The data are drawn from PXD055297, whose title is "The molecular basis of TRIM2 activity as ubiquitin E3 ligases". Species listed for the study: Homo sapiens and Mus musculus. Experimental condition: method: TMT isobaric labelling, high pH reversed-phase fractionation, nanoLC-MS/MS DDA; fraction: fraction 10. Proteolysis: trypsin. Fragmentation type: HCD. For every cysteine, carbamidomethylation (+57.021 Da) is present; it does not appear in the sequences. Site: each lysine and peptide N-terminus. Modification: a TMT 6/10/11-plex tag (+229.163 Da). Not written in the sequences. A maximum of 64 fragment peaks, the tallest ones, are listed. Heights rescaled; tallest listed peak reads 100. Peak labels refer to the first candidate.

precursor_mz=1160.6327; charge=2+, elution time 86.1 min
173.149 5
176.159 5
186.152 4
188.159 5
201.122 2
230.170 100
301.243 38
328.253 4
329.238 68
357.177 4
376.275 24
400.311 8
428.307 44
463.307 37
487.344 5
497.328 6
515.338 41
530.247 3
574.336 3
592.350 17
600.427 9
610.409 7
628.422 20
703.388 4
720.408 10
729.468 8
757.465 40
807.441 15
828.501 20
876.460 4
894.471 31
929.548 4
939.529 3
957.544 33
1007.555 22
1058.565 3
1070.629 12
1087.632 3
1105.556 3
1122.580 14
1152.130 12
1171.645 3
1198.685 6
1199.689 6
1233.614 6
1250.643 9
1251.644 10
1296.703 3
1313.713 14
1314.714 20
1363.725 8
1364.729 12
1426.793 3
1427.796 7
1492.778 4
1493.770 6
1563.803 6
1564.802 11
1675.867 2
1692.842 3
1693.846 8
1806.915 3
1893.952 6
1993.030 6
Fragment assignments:
201.122  internal-SL
230.170  tag ion
301.243  a1
329.238  b1
357.177  internal-LQD
376.275  y1
400.311  a2
428.307  b2
463.307  y2
487.344  a3
497.328  b3-H2O
515.338  b3
574.336  y3-H2O
592.350  y3
600.427  a4
610.409  b4-H2O
628.422  b4
703.388  y4-NH3
720.408  y4
729.468  a5
757.465  b5
807.441  y5
828.501  b6
876.460  y6-H2O
894.471  y6
929.548  a7
939.529  b7-H2O
957.544  b7
1007.555  y7
1070.629  b8
1105.556  y8-NH3
1122.580  y8
1152.130  parent-NH3(2+)
1198.685  b9
1199.689  b9 iso1
1233.614  y9-NH3
1250.643  y9
1251.644  y9 iso1
1313.713  b10
1314.714  b10 iso1
1363.725  y10
1364.729  y10 iso1
1426.793  b11
1492.778  y11
1493.770  y11 iso1
1563.803  y12
1692.842  y13
ID: VVSLEAELQDISSQESK (0.99)
Molecular formula: C94[13C]8H172N22[15N]2O36
Share of listed intensity explained: 91%
Bonds covered: 16 of 16
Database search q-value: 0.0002
Precursor neutral mass: 2319.251 Da
Residues the ladder does not order: none